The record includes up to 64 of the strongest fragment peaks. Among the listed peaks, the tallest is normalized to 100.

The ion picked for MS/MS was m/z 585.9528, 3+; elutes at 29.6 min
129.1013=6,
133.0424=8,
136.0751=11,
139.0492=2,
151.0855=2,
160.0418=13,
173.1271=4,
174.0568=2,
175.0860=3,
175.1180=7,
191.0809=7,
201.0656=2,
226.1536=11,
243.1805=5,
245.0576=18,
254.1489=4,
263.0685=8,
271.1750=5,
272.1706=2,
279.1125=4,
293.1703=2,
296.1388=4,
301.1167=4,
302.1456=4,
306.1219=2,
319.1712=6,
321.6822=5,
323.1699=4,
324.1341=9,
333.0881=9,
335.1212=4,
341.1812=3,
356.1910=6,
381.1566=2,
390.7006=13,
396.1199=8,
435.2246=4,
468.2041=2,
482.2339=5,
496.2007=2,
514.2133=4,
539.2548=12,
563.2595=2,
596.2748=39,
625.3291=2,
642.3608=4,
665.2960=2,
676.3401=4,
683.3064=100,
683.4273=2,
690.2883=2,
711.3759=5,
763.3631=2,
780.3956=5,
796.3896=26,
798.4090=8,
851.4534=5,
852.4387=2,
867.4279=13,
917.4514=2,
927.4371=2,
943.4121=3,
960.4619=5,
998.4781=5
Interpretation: R[Deamidated]ISIGGGSC[Carbamidomethyl]AISGGYGSR (fairly high)
PTMs: citrullination on R1 and carbamidomethylation on C9
Molecular formula: C71H118N24O26S
Matched intensity: 57%
Stretches of unproven order: R1-I2, S3-G6, S8-C9, G16-S17
Labelled peaks: 175.1180 is y1, 319.1712 is y3, 482.2339 is y4, 539.2548 is y5, 596.2748 is y6, 683.3064 is y7, 796.3896 is y8, 867.4279 is y9, 271.1750 is b2, 293.1703 is b6 2+, 321.6822 is b7 2+, 302.1456 is y3-NH3, 151.0855 is y3-H2O 2+, 665.2960 is y7-H2O, 254.1489 is b2-NH3, 341.1812 is b3-NH3, 625.3291 is b7-NH3, 711.3759 is b8-H2O, 356.1910 is b8-H2O 2+, 243.1805 is a2, 133.0424 is C(cam) immonium, 136.0751 is Y immonium

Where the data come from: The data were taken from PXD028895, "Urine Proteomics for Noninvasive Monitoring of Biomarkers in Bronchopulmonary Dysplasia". The analysed material came from Homo sapiens. Recorded for this sample: material: urine; time: within 72 hours of birth; extract: MStern Blotting tryptic digest. Digested with trypsin. How were the spectra acquired? On Q Exactive, using HCD.